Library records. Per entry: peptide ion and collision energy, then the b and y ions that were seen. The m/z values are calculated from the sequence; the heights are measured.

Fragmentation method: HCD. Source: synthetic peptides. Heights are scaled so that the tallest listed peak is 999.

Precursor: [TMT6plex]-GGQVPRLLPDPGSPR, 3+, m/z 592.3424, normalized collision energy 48
175.119,"280" y1
257.143,"10" y5++
272.172,"140" y2
287.192,"40" b1
344.213,"80" b2
412.751,"140" b6++
416.225,"40" y4
469.293,"40" b7++
472.272,"430" b3
513.278,"999" y5
525.835,"40" b8++
571.340,"280" b4
631.875,"130" b10++
668.393,"10" b5
725.358,"10" y7
1107.627,"30" y10

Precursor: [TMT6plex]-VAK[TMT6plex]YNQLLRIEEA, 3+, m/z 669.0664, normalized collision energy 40
219.098,"59" y2
329.239,"588" b1
379.270,"514" b3++
400.276,"235" b2
460.802,"309" b4++
517.824,"602" b5++
581.853,"999" b6++
617.325,"132" y5
638.395,"676" b7++
694.937,"323" b8++
730.409,"220" y6
803.462,"162" y11++
838.980,"132" y12++
843.493,"147" y7
1085.595,"103" y9
1248.658,"147" y10

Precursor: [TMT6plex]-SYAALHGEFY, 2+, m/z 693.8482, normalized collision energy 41
182.081,"20" y1
317.202,"60" b1
329.150,"20" y2
436.745,"80" b6++
465.256,"80" b7++
480.266,"130" b2
529.777,"20" b8++
551.303,"460" b3
622.340,"999" b4
652.273,"10" y5
735.424,"559" b5

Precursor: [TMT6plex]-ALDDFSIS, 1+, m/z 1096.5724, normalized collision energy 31
301.207,"220" b1
414.291,"160" b2
529.318,"430" b3
644.345,"999" b4
791.414,"370" b5
878.446,"699" b6
991.530,"250" b7

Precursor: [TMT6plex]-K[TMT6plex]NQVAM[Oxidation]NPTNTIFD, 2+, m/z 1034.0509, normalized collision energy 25
281.113,"10" y2
394.197,"10" y3
495.245,"10" y4
630.860,"120" b7++
679.387,"30" b8++
729.911,"130" b9++
786.932,"310" b10++
807.388,"130" y7
837.456,"749" b11++
893.998,"999" b12++
921.431,"30" y8
967.532,"619" b13++
999.635,"80" b5
1146.671,"60" b6
1260.714,"140" b7
1458.814,"10" b9

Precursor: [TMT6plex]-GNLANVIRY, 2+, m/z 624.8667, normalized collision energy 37
182.081,"50" y1
287.192,"130" b1
338.182,"120" y2
401.235,"260" b2
451.266,"60" y3
514.319,"430" b3
534.330,"340" b8++
550.335,"50" y4
585.356,"410" b4
664.378,"50" y5
699.399,"999" b5
735.415,"120" y6
798.467,"500" b6
848.499,"60" y7
911.551,"150" b7
962.542,"60" y8

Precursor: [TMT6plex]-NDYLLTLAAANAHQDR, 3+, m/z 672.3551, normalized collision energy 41
175.119,"350" y1
278.135,"50" y4++
290.146,"50" y2
313.654,"20" y5++
344.213,"60" b1
370.675,"20" y6++
406.194,"20" y7++
418.204,"100" y3
441.712,"20" y8++
459.240,"679" b2
477.231,"10" y9++
555.263,"150" y4
622.303,"909" b3
626.300,"130" y5
735.387,"999" b4
740.343,"160" y6
811.381,"200" y7
848.472,"360" b5
882.418,"250" y8
949.519,"180" b6
953.455,"310" y9
1062.603,"10" b7
1066.539,"90" y10
1133.640,"10" b8
1167.587,"50" y11
1280.671,"10" y12

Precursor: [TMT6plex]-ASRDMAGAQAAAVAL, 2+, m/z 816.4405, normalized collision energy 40
132.102,"50" y1
203.139,"70" y2
301.207,"80" b1
388.239,"10" b2
459.737,"40" b7++
495.255,"90" b8++
544.340,"30" b3
559.285,"999" b9++
594.803,"889" b10++
630.322,"649" b11++
659.367,"50" b4
665.840,"220" b12++
666.340,"80" y14++
861.445,"20" b6
918.466,"20" b7
989.504,"70" b8
1117.562,"40" b9
1188.599,"30" b10
1259.636,"30" b11
1330.673,"30" b12